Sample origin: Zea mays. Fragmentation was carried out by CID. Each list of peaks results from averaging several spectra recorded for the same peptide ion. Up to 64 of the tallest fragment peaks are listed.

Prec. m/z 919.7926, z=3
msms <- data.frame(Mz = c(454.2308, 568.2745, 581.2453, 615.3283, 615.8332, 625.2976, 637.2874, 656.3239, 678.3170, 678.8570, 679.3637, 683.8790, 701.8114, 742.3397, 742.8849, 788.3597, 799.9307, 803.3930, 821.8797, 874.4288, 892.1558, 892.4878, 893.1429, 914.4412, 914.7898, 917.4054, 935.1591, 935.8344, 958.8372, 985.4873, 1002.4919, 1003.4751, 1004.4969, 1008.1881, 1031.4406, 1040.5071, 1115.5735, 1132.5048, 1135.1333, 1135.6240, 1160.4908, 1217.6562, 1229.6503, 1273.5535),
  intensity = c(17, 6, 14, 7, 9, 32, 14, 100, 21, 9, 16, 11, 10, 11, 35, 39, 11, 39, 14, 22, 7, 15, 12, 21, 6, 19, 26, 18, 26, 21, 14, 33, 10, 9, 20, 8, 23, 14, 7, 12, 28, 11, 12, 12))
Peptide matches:
1) LYSWQGGPIILQQIENEYGNIQGH: 0.90
Modifications: none
Formula: C125H185N33O38
Theoretical neutral mass: 2756.3558 Da
Intensity explained: 36%
Residues the ladder does not order: L1-Q5, G6-I9, L11-Q13, I21-H24
Fragment matches: 454.23 = y4, 568.27 = y5, 625.30 = y6, 788.36 = y7, 917.41 = y8, 1031.44 = y9, 1160.49 = y10, 1273.55 = y11, 637.29 = y11^2, 821.88 = y14^2, 1040.51 = y19^2, 678.32 = b5, 1002.49 = b9, 1115.57 = b10, 1003.48 = y18-NH3^2